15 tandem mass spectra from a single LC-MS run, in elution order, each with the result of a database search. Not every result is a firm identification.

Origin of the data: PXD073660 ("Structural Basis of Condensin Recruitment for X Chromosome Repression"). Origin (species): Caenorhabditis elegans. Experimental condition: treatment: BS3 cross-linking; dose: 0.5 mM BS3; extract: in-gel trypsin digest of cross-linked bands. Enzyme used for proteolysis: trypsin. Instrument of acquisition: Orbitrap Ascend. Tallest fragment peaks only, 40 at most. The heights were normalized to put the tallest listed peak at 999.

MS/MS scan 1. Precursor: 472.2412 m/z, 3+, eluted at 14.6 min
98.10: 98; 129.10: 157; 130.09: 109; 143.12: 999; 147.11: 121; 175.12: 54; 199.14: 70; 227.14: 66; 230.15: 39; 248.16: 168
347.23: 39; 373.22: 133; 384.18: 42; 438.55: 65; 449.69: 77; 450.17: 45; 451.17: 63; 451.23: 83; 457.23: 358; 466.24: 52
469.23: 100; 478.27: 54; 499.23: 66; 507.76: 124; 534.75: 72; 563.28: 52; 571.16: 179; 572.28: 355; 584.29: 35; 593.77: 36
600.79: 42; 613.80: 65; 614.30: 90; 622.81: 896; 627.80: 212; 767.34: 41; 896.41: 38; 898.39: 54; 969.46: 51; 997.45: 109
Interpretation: (+57.02)-LTENRHEMVTK
Reliability: 85%
Other candidates: another sequence or form (prob. 15%)
Chemical formula: C58H99N19O20S | Share of listed intensity explained: 64% | Species: Caenorhabditis elegans
Marked peaks: 129.10 -> y1-H2O | 130.09 -> y1-NH3 | 143.12 -> a1 | 147.11 -> y1 | 230.15 -> y2-H2O | 248.16 -> y2 | 347.23 -> y3 | 466.24 -> p-H2O 3+ | 469.23 -> b7 2+ | 478.27 -> y4 | 507.76 -> y8 2+ | 534.75 -> b8 2+ | 563.28 -> y9-H2O 2+ | 572.28 -> y9 2+ | 584.29 -> b9 2+ | 613.80 -> y10-H2O 2+ | 614.30 -> y10-NH3 2+ | 622.81 -> y10 2+

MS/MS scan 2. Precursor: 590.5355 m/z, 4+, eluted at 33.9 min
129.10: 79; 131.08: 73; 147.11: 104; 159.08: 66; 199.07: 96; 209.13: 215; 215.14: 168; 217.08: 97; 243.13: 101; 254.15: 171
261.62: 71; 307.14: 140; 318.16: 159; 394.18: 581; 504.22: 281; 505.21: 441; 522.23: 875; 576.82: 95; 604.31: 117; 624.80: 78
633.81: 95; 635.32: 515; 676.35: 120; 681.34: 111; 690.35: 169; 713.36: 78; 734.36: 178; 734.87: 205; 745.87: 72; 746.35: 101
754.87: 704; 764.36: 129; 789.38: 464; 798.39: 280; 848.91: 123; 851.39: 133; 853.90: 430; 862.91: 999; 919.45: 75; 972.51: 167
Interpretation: GTIANDKGEH(+57.02)VSIESEIQSC(+57.02)K
Reliability: 25%
Other candidates: GTIANDK(+57.02)GEHVSIESEIQSC(+57.02)K (prob. 25%); GTIAND(+57.02)KGEHVSIESEIQSC(+57.02)K (prob. 10%); GTIANDKGE(+57.02)HVSIESEIQSC(+57.02)K (prob. 10%); another sequence or form (prob. 30%)
Marked peaks (first sequence): 129.10 -> y1-H2O | 131.08 -> a2 | 147.11 -> y1 | 159.08 -> b2 | 199.07 -> int. ES-H2O | 215.14 -> int. TI | 217.08 -> int. ES | 243.13 -> int. IE | 254.15 -> b3-H2O | 261.62 -> y4 2+ | 307.14 -> y2 | 318.16 -> y5 2+ | 394.18 -> y3 | 504.22 -> y4-H2O | 505.21 -> y4-NH3 | 522.23 -> y4 | 624.80 -> b12-H2O 2+ | 633.81 -> b12 2+ | 635.32 -> y5 | 681.34 -> b13-H2O 2+ | 690.35 -> b13 2+ | 734.36 -> y19 3+ | 745.87 -> b14-H2O 2+ | 746.35 -> y6-H2O | 754.87 -> b14 2+ | 764.36 -> y6 | 789.38 -> b15-H2O 2+ | 798.39 -> b15 2+ | 851.39 -> y7 | 853.90 -> b16-H2O 2+ | 862.91 -> b16 2+ | 919.45 -> b17 2+

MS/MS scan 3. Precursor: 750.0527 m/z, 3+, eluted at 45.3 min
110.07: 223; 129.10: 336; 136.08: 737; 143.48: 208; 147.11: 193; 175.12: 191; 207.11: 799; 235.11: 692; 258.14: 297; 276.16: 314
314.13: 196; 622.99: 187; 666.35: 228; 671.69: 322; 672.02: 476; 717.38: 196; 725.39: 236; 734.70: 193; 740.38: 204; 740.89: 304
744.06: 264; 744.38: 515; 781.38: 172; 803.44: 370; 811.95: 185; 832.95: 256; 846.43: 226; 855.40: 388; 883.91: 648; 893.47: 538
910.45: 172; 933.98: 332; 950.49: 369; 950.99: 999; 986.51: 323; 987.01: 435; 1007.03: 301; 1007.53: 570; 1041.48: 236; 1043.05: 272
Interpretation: YALN(+0.98)YQRPPLHIDKFDEK
Reliability: 98%
Chemical formula: C104H154N26O30 | Share of listed intensity explained: 64% | Species: Caenorhabditis elegans
Marked peaks: 110.07 -> H immonium | 129.10 -> y1-H2O | 136.08 -> Y immonium | 147.11 -> y1 | 207.11 -> a2 | 235.11 -> b2 | 258.14 -> y2-H2O | 276.16 -> y2 | 666.35 -> y5 | 672.02 -> y16 3+ | 725.39 -> b12-H2O 2+ | 744.06 -> p-H2O 3+ | 744.38 -> p-NH3 3+ | 781.38 -> y6 | 803.44 -> y13-NH3 2+ | 811.95 -> y13 2+ | 893.47 -> y14 2+ | 910.45 -> b7 | 950.99 -> y15 2+ | 987.01 -> b16 2+ | 1007.53 -> y16 2+ | 1043.05 -> y17 2+

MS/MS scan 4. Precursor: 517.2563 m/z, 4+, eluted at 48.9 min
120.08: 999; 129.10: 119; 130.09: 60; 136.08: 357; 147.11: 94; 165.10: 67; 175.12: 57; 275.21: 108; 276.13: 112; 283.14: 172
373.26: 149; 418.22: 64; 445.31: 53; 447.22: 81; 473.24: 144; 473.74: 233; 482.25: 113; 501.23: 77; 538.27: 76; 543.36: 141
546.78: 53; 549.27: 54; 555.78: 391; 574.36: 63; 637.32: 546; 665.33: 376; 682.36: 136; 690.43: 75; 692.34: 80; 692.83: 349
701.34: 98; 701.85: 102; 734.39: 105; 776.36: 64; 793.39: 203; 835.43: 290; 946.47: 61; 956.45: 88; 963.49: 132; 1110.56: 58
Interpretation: (+26.02)-KYEAFQYFQTC(+57.02)EAVKK
Reliability: 85%
Other candidates: another sequence or form (prob. 15%)
Share of listed intensity explained: 86% | Species: Caenorhabditis elegans
Marked peaks: 120.08 -> F immonium | 129.10 -> y1-H2O | 130.09 -> y1-NH3 | 136.08 -> Y immonium | 147.11 -> y1 | 275.21 -> y2 | 276.13 -> int. FQ | 418.22 -> y7 2+ | 445.31 -> y4 | 447.22 -> b3 | 473.24 -> y8-H2O 2+ | 473.74 -> y8-NH3 2+ | 482.25 -> y8 2+ | 501.23 -> b4-NH3 | 546.78 -> y9-H2O 2+ | 555.78 -> y9 2+ | 574.36 -> y5 | 637.32 -> y10 2+ | 665.33 -> b5 | 692.34 -> y11-H2O 2+ | 692.83 -> y11-NH3 2+ | 701.34 -> y11 2+ | 701.85 -> y11 2+ isotope | 734.39 -> y6 | 776.36 -> b6-NH3 | 793.39 -> b6 | 835.43 -> y7 | 946.47 -> y8-NH3 | 956.45 -> b7 | 963.49 -> y8 | 1110.56 -> y9

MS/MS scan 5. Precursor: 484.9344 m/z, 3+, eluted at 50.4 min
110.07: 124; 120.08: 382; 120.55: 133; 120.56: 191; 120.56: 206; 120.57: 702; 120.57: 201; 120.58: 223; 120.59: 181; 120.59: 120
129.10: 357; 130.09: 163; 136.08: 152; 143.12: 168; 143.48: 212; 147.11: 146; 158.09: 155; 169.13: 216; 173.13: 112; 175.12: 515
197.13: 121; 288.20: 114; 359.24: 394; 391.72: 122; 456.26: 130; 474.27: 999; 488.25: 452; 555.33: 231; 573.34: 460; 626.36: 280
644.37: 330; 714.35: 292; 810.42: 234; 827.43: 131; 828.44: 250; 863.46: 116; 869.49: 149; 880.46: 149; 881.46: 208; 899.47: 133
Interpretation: unidentified

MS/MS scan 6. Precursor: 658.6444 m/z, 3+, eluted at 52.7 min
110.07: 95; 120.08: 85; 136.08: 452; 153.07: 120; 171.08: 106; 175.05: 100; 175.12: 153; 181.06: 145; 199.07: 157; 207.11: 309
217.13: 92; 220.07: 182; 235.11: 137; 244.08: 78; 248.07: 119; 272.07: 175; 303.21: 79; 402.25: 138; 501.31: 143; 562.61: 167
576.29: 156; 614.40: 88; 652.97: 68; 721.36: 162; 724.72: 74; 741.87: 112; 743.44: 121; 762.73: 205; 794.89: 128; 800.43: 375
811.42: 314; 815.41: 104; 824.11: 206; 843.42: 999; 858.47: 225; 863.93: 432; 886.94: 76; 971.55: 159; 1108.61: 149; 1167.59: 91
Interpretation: C(+57.02)SPFGME(+57.02)HLDEIVVQR
Reliability: 45%
Other candidates: C(+57.02)SPFGM(+57.02)EHLDEIVVQR (prob. 15%); C(+57.02)SPFGMEH(+57.02)LDEIVVQR (prob. 10%); another sequence or form (prob. 30%)
Marked peaks (first sequence): 110.07 -> H immonium | 120.08 -> F immonium | 175.12 -> y1 | 220.07 -> a2 | 248.07 -> b2 | 402.25 -> y3 | 501.31 -> y4 | 576.29 -> y14 3+ | 614.40 -> y5 | 652.97 -> p-NH3 3+ | 741.87 -> y12 2+ | 743.44 -> y6 | 815.41 -> y13 2+ | 858.47 -> y7 | 863.93 -> y14 2+ | 971.55 -> y8 | 1108.61 -> y9

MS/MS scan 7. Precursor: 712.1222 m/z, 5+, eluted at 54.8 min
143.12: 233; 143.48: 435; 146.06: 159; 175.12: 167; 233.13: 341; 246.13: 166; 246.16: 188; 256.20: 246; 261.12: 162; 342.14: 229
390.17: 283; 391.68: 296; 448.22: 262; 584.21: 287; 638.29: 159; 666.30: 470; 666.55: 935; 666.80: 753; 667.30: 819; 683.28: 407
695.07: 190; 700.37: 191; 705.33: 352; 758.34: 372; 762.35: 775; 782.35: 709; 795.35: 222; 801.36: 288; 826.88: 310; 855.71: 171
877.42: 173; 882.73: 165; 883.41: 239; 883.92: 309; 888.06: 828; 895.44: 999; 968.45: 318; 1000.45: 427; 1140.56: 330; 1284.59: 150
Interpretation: (+42.01)-MTDGHVVLPYEC(+57.02)ISM(+15.99)IEPHREAYEEHEAR
Reliability: 50%
Other candidates: another sequence or form (prob. 50%)
Marked peaks: 146.06 -> a1 | 175.12 -> y1 | 233.13 -> int. PY-CO | 246.16 -> y2 | 261.12 -> int. PY | 342.14 -> b6 2+ | 390.17 -> int. PYE | 391.68 -> b7 2+ | 448.22 -> b8 2+ | 584.21 -> b5 | 638.29 -> y15 3+ | 667.30 -> y16 3+ | 683.28 -> b6 | 758.34 -> y18 3+ | 762.35 -> y12 2+ | 782.35 -> b7 | 801.36 -> y19 3+ | 826.88 -> y13 2+ | 855.71 -> y20 3+ | 877.42 -> b8-H2O | 883.41 -> y14 2+ | 883.92 -> y14 2+ isotope | 888.06 -> y21 3+ | 895.44 -> b8 | 968.45 -> y16-CH4SO 2+ | 1000.45 -> y16 2+ | 1284.59 -> b11

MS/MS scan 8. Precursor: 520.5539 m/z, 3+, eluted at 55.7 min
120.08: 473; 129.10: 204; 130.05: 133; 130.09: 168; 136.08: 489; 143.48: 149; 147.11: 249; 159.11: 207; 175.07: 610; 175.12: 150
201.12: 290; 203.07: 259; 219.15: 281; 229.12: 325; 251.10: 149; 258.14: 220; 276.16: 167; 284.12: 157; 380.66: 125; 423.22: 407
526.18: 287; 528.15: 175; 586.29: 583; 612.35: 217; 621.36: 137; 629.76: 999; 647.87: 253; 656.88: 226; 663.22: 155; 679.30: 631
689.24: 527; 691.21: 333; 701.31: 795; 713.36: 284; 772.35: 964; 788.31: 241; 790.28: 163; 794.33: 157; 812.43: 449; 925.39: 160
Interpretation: DSVSDYVADYFEK, carrying a sodium ion in place of a proton (+21.982 Da) at an undetermined site
Reliability: 90%
Species: Caenorhabditis elegans
Marked peaks: 120.08 -> F immonium | 129.10 -> y1-H2O | 130.09 -> y1-NH3 | 136.08 -> Y immonium | 147.11 -> y1 | 175.07 -> a2 | 203.07 -> b2 | 258.14 -> y2-H2O | 276.16 -> y2 | 284.12 -> b3-H2O | 423.22 -> y3 | 526.18 -> b5 | 586.29 -> y4 | 629.76 -> y10 2+ | 679.30 -> y11 2+ | 689.24 -> b6 | 701.31 -> y5 | 772.35 -> y6 | 788.31 -> b7

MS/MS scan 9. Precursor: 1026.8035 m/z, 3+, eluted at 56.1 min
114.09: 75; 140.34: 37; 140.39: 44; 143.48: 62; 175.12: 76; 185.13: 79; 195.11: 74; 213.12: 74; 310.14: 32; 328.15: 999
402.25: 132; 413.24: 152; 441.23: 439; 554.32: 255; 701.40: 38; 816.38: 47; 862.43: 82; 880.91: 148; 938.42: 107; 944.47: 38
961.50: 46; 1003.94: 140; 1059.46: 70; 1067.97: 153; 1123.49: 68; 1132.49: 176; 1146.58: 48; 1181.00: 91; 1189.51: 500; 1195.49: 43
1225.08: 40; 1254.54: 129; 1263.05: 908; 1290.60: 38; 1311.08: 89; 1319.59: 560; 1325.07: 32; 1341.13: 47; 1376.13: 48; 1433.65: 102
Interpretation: (+42.01)-VADILFNEQMDETEVEERNEQDVQR
Reliability: 90%
Chemical formula: C127H200N36O51S | Share of listed intensity explained: 91% | Species: Caenorhabditis elegans
Marked peaks: 114.09 -> a1 | 175.12 -> y1 | 185.13 -> a2 | 195.11 -> b2-H2O | 213.12 -> b2 | 310.14 -> b3-H2O | 328.15 -> b3 | 402.25 -> y3 | 413.24 -> a4 | 441.23 -> b4 | 554.32 -> b5 | 816.38 -> y13 2+ | 880.91 -> y14 2+ | 938.42 -> y15 2+ | 944.47 -> b8 | 1003.94 -> y16 2+ | 1059.46 -> y17-NH3 2+ | 1067.97 -> y17 2+ | 1123.49 -> y18-H2O 2+ | 1132.49 -> y18 2+ | 1181.00 -> y19-NH3 2+ | 1189.51 -> y19 2+ | 1254.54 -> y20-NH3 2+ | 1263.05 -> y20 2+ | 1311.08 -> y21-NH3 2+ | 1319.59 -> y21 2+ | 1376.13 -> y22 2+ | 1433.65 -> y23 2+

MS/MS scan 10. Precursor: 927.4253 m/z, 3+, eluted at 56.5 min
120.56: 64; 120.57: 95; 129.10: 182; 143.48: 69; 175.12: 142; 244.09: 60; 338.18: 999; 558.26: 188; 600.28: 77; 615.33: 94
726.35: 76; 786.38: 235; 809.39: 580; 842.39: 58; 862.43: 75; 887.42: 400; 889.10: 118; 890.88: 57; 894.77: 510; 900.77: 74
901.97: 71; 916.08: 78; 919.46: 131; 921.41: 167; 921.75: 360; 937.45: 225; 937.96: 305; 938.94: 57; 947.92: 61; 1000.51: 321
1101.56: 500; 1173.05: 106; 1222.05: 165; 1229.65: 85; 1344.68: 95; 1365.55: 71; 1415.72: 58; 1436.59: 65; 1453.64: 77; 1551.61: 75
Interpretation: NETGRPAT(+79.97)PTMEADKTLTSVFDYR
Reliability: 99%
Chemical formula: C115H183N32O44PS | Share of listed intensity explained: 82% | Species: Caenorhabditis elegans
Marked peaks: 175.12 -> y1 | 244.09 -> b2 | 338.18 -> y2 | 558.26 -> b5 | 600.28 -> y4 | 615.33 -> y10 2+ | 726.35 -> b7 | 786.38 -> y6 | 809.39 -> b8-H3PO4 | 887.42 -> y7 | 890.88 -> b16 2+ | 894.77 -> p-H3PO4 3+ | 921.75 -> p-NH3 3+ | 937.45 -> y16 2+ | 937.96 -> y16 2+ isotope | 1000.51 -> y8 | 1101.56 -> y9 | 1173.05 -> b22-H3PO4 2+ | 1222.05 -> b22 2+ | 1229.65 -> y10 | 1344.68 -> y11 | 1365.55 -> b12 | 1415.72 -> y12 | 1436.59 -> b13 | 1453.64 -> b14-H3PO4 | 1551.61 -> b14

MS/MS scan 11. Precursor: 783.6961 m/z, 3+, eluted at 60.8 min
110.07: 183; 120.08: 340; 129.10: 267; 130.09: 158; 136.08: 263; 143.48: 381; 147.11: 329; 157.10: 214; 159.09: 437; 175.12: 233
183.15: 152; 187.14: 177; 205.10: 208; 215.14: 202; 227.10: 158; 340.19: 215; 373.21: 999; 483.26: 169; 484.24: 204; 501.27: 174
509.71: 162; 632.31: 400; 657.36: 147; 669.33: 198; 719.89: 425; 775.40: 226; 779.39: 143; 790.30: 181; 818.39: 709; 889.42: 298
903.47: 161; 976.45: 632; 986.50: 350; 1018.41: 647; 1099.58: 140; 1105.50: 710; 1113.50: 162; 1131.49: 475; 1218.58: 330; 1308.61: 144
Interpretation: TMAD(+57.02)NAELDIIESAWMQPEK
Reliability: 30%
Other candidates: TMADNAE(+57.02)LDIIESAWMQPEK (prob. 25%); TM(+57.02)ADNAELDIIESAWMQPEK (prob. 10%); (+57.02)-TMADNAELDIIESAWMQPEK (prob. 5%); another sequence or form (prob. 30%)
Marked peaks (first sequence): 129.10 -> y1-H2O | 130.09 -> y1-NH3 | 147.11 -> y1 | 159.09 -> W immonium | 205.10 -> a2 | 227.10 -> int. PE | 373.21 -> y3 | 483.26 -> y4-H2O | 484.24 -> y4-NH3 | 501.27 -> y4 | 632.31 -> y5 | 790.30 -> b7 | 818.39 -> y6 | 889.42 -> y7 | 976.45 -> y8 | 1018.41 -> b9 | 1105.50 -> y9 | 1113.50 -> b10-H2O | 1131.49 -> b10 | 1218.58 -> y10

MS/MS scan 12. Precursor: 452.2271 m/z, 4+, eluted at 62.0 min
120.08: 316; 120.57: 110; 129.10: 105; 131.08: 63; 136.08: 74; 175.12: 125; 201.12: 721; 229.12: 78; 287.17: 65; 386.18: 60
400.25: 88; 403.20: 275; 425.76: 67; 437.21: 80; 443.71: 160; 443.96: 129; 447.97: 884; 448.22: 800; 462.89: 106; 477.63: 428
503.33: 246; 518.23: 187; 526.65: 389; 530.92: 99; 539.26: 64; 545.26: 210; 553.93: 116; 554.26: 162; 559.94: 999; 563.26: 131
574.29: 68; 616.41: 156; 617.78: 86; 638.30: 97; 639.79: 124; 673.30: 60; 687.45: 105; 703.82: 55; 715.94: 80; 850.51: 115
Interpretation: KSAIQFLTTFLDNNR with a calcium ion in place of two protons (+37.947 Da); the site is not settled
Reliability: 40%
Other candidates: another sequence or form (prob. 60%)
Marked peaks: 120.08 -> F immonium | 175.12 -> y1 | 287.17 -> b3 | 386.18 -> y3-NH3 | 400.25 -> b4 | 403.20 -> y3 | 447.97 -> p-NH3 4+ | 448.22 -> p-NH3 4+ isotope | 639.79 -> y10 2+ | 703.82 -> y11 2+

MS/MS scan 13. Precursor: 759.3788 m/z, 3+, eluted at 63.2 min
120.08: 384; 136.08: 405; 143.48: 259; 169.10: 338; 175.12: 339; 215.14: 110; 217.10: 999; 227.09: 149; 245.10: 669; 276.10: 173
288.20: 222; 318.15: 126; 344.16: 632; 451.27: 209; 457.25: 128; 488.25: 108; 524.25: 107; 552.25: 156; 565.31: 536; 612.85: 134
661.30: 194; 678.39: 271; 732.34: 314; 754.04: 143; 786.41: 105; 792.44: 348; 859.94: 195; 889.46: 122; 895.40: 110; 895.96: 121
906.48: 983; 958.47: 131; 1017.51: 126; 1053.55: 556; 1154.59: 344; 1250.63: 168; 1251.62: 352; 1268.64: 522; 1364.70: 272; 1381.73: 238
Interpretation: (+42.01)-AMVIGM(+15.99)AYLNTFNNLNYLR
Reliability: 85%
Other candidates: another sequence or form (prob. 15%)
Chemical formula: C102H158N26O29S2 | Share of listed intensity explained: 84% | Species: Caenorhabditis elegans
Marked peaks: 120.08 -> F immonium | 136.08 -> Y immonium | 175.12 -> y1 | 217.10 -> a2 | 227.09 -> b2-H2O | 245.10 -> b2 | 276.10 -> int. GM(+15.99)A | 288.20 -> y2 | 318.15 -> int. IGM(+15.99) | 344.16 -> b3 | 451.27 -> y3 | 457.25 -> b4 | 565.31 -> y4 | 661.30 -> b6 | 678.39 -> y5 | 732.34 -> b7 | 792.44 -> y6 | 889.46 -> y7-NH3 | 895.40 -> b8 | 906.48 -> y7 | 958.47 -> y16-NH3 2+ | 1053.55 -> y8 | 1154.59 -> y9 | 1250.63 -> y10-H2O | 1251.62 -> y10-NH3 | 1268.64 -> y10 | 1364.70 -> y11-NH3 | 1381.73 -> y11

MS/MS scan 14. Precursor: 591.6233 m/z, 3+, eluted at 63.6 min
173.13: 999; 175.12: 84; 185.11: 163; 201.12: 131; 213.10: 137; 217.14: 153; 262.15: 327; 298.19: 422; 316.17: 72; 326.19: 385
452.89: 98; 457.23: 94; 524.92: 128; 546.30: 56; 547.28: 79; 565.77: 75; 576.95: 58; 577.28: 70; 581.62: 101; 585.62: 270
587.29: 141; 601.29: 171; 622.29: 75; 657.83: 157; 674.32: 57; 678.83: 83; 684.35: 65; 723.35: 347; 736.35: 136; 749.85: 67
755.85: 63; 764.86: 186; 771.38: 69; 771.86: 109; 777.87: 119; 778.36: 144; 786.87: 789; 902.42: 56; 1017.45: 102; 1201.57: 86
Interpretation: no reliable match

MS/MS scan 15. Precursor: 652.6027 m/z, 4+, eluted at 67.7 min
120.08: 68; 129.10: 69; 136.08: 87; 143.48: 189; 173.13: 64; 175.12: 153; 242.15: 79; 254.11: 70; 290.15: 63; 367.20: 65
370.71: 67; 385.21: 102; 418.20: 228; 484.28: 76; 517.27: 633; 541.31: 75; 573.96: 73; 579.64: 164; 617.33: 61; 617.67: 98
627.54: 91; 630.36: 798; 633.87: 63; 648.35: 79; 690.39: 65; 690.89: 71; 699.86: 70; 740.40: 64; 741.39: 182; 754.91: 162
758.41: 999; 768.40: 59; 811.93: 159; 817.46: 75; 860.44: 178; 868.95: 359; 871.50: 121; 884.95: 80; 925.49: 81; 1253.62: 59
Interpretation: PSSIVSFLLHIANENNLQIVQDR
Reliability: 99%
Chemical formula: C115H187N33O36 | Share of listed intensity explained: 79% | Species: Caenorhabditis elegans
Marked peaks: 120.08 -> F immonium | 175.12 -> y1 | 242.15 -> int. LQ | 254.11 -> b3-H2O | 290.15 -> y2 | 367.20 -> b4-H2O | 370.71 -> y6-H2O 2+ | 385.21 -> b4 | 418.20 -> y3 | 484.28 -> b5 | 517.27 -> y4 | 541.31 -> b10 2+ | 630.36 -> y5 | 648.35 -> p-NH3 4+ | 690.39 -> b13 2+ | 690.89 -> b13 2+ isotope | 740.40 -> y6-H2O | 741.39 -> y6-NH3 | 754.91 -> b14 2+ | 758.41 -> y6 | 811.93 -> b15 2+ | 860.44 -> b16-NH3 2+ | 868.95 -> b16 2+ | 871.50 -> y7 | 925.49 -> b17 2+